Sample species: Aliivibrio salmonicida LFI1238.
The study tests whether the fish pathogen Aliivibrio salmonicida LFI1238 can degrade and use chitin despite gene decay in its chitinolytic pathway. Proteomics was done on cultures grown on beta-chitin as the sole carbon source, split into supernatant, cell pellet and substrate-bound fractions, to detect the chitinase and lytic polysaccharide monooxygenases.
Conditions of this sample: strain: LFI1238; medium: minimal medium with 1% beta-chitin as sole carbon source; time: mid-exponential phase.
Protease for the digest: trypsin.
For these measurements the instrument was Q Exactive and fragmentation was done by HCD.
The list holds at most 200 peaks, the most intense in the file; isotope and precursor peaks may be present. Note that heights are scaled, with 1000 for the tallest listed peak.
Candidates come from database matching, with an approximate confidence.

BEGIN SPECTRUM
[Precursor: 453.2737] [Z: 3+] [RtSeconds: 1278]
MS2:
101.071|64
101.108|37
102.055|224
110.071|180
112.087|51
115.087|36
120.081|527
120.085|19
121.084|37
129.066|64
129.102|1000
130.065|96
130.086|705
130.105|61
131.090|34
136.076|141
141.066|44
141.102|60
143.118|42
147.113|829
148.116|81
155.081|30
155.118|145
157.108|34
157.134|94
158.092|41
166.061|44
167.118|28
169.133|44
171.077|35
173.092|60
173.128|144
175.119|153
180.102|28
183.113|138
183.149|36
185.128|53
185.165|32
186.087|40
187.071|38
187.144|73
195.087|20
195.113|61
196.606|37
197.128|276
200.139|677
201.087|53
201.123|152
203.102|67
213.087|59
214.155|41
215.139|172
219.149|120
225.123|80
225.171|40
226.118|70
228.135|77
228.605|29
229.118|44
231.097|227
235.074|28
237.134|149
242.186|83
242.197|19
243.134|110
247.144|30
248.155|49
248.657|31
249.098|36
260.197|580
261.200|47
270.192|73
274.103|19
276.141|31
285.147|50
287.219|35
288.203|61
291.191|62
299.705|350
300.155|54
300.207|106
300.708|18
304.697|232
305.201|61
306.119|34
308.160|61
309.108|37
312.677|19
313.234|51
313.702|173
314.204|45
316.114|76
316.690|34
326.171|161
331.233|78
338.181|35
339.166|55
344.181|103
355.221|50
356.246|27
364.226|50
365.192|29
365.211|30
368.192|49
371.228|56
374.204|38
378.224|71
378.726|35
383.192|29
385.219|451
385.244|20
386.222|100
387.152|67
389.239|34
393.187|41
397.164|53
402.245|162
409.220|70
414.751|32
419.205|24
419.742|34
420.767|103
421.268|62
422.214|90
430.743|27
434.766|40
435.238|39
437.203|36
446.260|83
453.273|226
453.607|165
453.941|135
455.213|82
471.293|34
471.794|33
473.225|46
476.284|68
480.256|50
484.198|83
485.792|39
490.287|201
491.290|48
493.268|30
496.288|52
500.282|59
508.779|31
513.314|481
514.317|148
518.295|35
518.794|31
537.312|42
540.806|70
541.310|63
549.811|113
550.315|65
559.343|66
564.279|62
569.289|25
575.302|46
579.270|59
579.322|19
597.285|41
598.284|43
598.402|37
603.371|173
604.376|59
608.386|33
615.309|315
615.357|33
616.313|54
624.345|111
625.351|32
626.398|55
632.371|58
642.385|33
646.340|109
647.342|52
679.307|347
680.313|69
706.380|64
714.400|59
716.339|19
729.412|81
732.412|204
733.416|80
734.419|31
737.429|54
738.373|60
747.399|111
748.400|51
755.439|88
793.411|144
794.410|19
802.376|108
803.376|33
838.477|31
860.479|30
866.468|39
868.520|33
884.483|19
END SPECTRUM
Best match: RLDKIELTEIK
Estimated confidence: 0.99
Modifications: none
Share of listed intensity explained: 45%
From protein: Probable ATP-binding protein YbiT (VSAL_II0911, B6ESH6)
Organism: Aliivibrio salmonicida
Order taken from the database: R1-L2
What each peak is:
147.113,y1 +K
260.197,y2 +I
389.239,y3 +E
490.287,y4 +T
603.371,y5 +L
732.412,y6 +E
270.192,b2 +RL
385.219,b3 +D
513.314,b4 +K
626.398,b5 +I
313.702,b5^2
755.439,b6 +E
378.224,b6^2
868.520,b7 +L
434.766,b7^2
549.811,b9^2 +TE
129.102,y1-18
130.086,y1-17
242.186,y2-18
371.228,y3-18
237.134,y4-17^2
714.400,y6-18
368.192,b3-17
496.288,b4-17
248.155,b4-18^2
608.386,b5-18
304.697,b5-18^2
737.429,b6-18
476.284,b8-18^2
540.806,b9-18^2
242.197,a2
598.402,a5
453.273,precursor^3
326.171,int. ELT-18
344.181,int. ELT
473.225,int. ELTE
101.108,imm K
102.055,imm E
112.087,imm R-17
130.105,y1-18 13C
131.090,y1-17 13C
148.116,y1 13C
248.657,b4-18^2 13C
261.200,y2 13C
305.201,b5-18^2 13C
314.204,b5^2 13C
378.726,b6^2 13C
386.222,b3 13C
453.607,precursor^3 13C
453.941,precursor^3 13C2
491.290,y4 13C
514.317,b4 13C
541.310,b9-18^2 13C
550.315,b9^2 13C
604.376,y5 13C
733.416,y6 13C
734.419,y6 13C2
Looks chimeric with: VHC[Carbamidomethyl]SILAEDAIK/3 at m/z 452.57, with y3 331.233, b3 397.164, y4 446.260, b4 484.198, y5 575.302, b5 597.285, y6 646.340